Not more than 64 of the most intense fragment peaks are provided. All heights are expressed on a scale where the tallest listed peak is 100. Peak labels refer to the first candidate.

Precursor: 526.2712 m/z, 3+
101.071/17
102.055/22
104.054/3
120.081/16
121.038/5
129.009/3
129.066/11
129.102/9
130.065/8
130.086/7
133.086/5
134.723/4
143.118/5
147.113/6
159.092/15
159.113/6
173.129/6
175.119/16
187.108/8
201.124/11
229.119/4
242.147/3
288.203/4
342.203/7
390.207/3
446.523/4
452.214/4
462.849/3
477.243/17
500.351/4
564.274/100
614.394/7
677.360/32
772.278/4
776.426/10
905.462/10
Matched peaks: 175.119 is y1; 390.207 is y3; 477.243 is y4; 564.274 is y5; 677.360 is y6; 776.426 is y7; 905.462 is y8; 129.066 is b2; 101.071 is a2; 173.129 is int IS-CO; 201.124 is int IS; 229.119 is int DL; 342.203 is int DLL; 102.055 is E immonium; 104.054 is M immonium
Candidate: GAAMDLLEVISSNTR, 99%
Elemental formula: C65H113N19O24S
Error: -0.6 ppm
Matched intensity: 68%
Bonds covered: 8 of 14
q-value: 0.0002
Observed mass: 1575.792 Da
Order not shown by the fragments: G1-A2, A3-L7, N13-T14

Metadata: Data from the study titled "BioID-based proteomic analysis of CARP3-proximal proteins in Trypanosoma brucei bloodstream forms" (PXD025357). Biological source: Trypanosoma brucei. Sample details: material: cells; time: bloodstream form. The digestion used trypsin. Spectra were acquired on Q Exactive. Multiply charged fragments may be listed at their singly charged m/z, since the data were charge-deconvoluted.